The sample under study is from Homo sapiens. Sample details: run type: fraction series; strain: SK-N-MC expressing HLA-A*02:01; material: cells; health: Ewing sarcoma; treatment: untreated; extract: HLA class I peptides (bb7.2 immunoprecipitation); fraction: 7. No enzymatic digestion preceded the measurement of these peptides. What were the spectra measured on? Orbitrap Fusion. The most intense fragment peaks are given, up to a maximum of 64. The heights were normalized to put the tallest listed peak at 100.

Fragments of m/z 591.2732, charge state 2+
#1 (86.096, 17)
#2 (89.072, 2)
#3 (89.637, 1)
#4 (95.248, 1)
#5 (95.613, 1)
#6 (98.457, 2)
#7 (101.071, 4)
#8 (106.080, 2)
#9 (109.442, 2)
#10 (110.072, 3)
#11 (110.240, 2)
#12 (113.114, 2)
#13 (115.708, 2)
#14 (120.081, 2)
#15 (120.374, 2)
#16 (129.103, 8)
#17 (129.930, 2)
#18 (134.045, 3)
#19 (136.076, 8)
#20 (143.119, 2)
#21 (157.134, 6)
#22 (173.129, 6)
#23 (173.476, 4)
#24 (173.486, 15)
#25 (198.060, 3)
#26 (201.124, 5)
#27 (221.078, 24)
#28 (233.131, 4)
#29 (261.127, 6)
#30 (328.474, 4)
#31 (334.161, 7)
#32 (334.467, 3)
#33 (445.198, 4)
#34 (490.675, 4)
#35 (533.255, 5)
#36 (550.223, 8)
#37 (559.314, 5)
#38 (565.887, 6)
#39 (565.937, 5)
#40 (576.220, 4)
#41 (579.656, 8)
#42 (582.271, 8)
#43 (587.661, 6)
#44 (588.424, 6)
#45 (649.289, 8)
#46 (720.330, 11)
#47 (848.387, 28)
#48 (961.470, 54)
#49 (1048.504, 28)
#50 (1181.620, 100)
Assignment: M[+15.9949]LSSDVAQLSD
Confidence in the match: 0.99
Also possible: none found
Modifications: oxidation on M1 | Formula: C47H80N12O21S | Monoisotopic mass: 1180.5282 Da | Mass error: +3.1 ppm | Bond coverage: 7 of 10 | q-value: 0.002 | Measured neutral mass: 1180.532 Da
Fragment annotation:
#1 (86.096, 17) "imm. L/I"
#2 (89.072, 2) "?"
#3 (89.637, 1) "?"
#4 (95.248, 1) "?"
#5 (95.613, 1) "?"
#6 (98.457, 2) "?"
#7 (101.071, 4) "imm. Q"
#8 (106.080, 2) "?"
#9 (109.442, 2) "?"
#10 (110.072, 3) "?"
#11 (110.240, 2) "?"
#12 (113.114, 2) "?"
#13 (115.708, 2) "?"
#14 (120.081, 2) "?"
#15 (120.374, 2) "?"
#16 (129.103, 8) "?"
#17 (129.930, 2) "?"
#18 (134.045, 3) "y1"
#19 (136.076, 8) "?"
#20 (143.119, 2) "?"
#21 (157.134, 6) "?"
#22 (173.129, 6) "internal LS-CO"
#23 (173.476, 4) "?"
#24 (173.486, 15) "?"
#25 (198.060, 3) "?"
#26 (201.124, 5) "internal LS"
#27 (221.078, 24) "y2"
#28 (233.131, 4) "a2"
#29 (261.127, 6) "b2"
#30 (328.474, 4) "?"
#31 (334.161, 7) "y3"
#32 (334.467, 3) "?"
#33 (445.198, 4) "y4-NH3"
#34 (490.675, 4) "?"
#35 (533.255, 5) "y5"
#36 (550.223, 8) "b5"
#37 (559.314, 5) "?"
#38 (565.887, 6) "?"
#39 (565.937, 5) "?"
#40 (576.220, 4) "?"
#41 (579.656, 8) "?"
#42 (582.271, 8) "parent-H2O²⁺"
#43 (587.661, 6) "?"
#44 (588.424, 6) "?"
#45 (649.289, 8) "b6"
#46 (720.330, 11) "b7"
#47 (848.387, 28) "b8"
#48 (961.470, 54) "b9"
#49 (1048.504, 28) "b10"
#50 (1181.620, 100) "?"